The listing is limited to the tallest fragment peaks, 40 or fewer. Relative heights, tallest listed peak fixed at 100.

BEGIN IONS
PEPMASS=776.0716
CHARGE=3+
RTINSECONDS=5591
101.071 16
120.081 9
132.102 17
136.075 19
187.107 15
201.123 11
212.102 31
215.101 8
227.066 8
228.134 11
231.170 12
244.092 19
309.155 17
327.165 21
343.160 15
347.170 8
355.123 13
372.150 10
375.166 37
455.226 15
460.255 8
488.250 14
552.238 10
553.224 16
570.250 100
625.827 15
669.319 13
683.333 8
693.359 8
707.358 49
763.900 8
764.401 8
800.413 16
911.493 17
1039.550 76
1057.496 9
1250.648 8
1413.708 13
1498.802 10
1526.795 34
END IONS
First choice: LNDLDRIAQPNYIPTQQDVL (90%)
Calculated mass: 2325.1965 Da | Mass error: -1.5 ppm | Share of listed intensity explained: 86% | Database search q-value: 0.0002 | From protein: Guanine nucleotide-binding protein G(i) subunit alpha-1 (GNAI1, P63096) | Position in protein: 156-175 | Order not fixed by the main ion series: L1-N2, L4-A8, P10-N11, P14-D18
Peak assignments: 101.071 -> imm(Q) | 132.102 -> y1 | 136.075 -> imm(Y) | 187.107 -> int(DV-CO) | 212.102 -> int(PN) | 215.101 -> int(DV) | 228.134 -> b2 | 231.170 -> y2 | 244.092 -> int(QD) | 309.155 -> int(PTQ-H2O) | 327.165 -> int(PTQ) | 343.160 -> b3 | 372.150 -> int(QQD) | 375.166 -> int(PNY) | 455.226 -> int(PTQQ) | 488.250 -> int(PNYI) | 570.250 -> int(PTQQD) | 625.827 -> b11²⁺ | 669.319 -> int(PTQQDV) | 707.358 -> b12²⁺ | 763.900 -> b13²⁺ | 764.401 -> b13²⁺+i | 800.413 -> y7 | 911.493 -> b8 | 1039.550 -> b9 | 1250.648 -> b11 | 1413.708 -> b12 | 1498.802 -> a13 | 1526.795 -> b13

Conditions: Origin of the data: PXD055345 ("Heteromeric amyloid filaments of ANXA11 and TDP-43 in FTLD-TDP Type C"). The material is from Homo sapiens. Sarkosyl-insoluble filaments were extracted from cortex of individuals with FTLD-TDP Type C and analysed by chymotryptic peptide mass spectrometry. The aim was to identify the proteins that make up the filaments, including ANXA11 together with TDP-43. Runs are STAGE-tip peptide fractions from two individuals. Sample conditions: material: prefrontal cortex, sarkosyl-insoluble filament extract; clinical group: FTLD-TDP type C; extract: sarkosyl-insoluble, chymotrypsin digest; fraction: 4. The enzyme used for digestion was chymotrypsin. Fragmentation: HCD; instrument: Q Exactive Plus.